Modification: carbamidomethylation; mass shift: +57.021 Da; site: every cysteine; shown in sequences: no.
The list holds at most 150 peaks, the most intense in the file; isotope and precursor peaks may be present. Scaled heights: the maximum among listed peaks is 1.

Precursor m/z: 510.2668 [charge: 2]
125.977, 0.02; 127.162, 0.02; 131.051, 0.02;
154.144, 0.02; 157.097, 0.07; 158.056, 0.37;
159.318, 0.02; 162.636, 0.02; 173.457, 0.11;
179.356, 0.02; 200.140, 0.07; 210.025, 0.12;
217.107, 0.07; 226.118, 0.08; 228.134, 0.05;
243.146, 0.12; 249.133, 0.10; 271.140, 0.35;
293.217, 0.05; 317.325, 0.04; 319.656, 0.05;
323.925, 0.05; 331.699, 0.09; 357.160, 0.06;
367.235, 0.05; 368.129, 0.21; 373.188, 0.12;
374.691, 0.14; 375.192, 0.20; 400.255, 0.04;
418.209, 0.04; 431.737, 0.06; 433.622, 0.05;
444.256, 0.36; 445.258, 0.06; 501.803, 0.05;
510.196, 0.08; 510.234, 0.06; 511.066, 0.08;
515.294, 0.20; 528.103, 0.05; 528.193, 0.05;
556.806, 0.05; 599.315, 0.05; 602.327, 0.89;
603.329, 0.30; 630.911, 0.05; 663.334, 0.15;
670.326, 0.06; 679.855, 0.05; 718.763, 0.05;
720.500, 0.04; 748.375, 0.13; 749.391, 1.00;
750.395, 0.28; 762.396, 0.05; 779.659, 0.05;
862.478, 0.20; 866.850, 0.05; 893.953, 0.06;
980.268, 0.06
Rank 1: [Carbamyl]-NLFSAPATR
Conf.: fairly high
PTMs: carbamylation on the N-terminus
Formula: C44H70N14O14
Mass error: -0.5 ppm
Cleavages seen: 5 of 8
From protein: Hydrogenase, EchF subunit (cbdbA851, A0A916NV01)
Order not shown by the fragments: P6-R9
Ion assignments: 158.056 (b1), 243.146 (a2), 271.140 (b2), 418.209 (b3), 444.256 (y4), 445.258 (y4 13C), 515.294 (y5), 602.327 (y6), 603.329 (y6 13C), 749.391 (y7), 750.395 (y7 13C), 862.478 (y8)

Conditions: Sample: Dehalococcoides mccartyi CBDB1. Urea lysis with freeze/thaw and sonication, DTT/IAA, trypsin digestion, C18 desalting; acetyl-lysine peptides enriched with PTMScan antibody beads; nanoLC C18 100 min gradient, Orbitrap Fusion or Q Exactive HF, HCD data-dependent acquisition. Enzyme: trypsin.